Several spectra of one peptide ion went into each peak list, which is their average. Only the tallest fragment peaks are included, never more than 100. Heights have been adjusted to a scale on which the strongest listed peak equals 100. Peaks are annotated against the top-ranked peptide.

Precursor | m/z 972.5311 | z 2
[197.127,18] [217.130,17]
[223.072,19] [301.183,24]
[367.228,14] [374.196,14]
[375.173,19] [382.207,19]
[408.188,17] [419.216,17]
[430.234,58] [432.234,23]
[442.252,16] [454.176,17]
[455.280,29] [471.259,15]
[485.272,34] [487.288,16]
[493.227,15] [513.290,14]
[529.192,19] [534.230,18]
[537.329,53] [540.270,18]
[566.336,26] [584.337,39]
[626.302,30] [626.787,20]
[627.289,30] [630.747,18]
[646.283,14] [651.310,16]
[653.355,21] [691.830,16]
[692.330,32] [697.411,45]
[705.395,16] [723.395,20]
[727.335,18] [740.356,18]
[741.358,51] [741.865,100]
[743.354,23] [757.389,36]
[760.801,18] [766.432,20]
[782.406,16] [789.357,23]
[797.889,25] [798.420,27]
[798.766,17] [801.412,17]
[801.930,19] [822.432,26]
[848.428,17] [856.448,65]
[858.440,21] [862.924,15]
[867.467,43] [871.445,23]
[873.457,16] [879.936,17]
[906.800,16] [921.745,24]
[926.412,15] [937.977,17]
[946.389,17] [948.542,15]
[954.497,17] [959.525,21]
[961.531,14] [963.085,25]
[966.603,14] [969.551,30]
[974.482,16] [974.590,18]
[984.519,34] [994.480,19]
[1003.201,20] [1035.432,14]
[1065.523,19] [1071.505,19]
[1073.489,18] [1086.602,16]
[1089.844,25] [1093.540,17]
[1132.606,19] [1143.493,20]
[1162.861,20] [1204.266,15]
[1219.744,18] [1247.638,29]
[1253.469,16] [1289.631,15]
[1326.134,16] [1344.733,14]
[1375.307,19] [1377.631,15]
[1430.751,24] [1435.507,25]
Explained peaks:
ion	m/z
y4	430.234
y7	757.389
y8	856.448
y9	969.551
y9^2+	485.272
y10	1132.606
y11	1247.638
y14^2+	801.412
b5	471.259
b6	584.337
b7	697.411
y6-17	626.302
y7-17	740.356
b6-18	566.336
Rank 1: GSVVQLLDYIVNNVGPTR
Match confidence: 0.99
Mods: none
Chemical formula: C86H142N24O27
Monoisotopic mass: 1943.0476 Da
Bond coverage: 9 of 17
Stretches of unproven order: G1-V4, N12-V14, G15-R18

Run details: The biological material was derived from Zea mays. Tandem mass spectra were obtained by CID.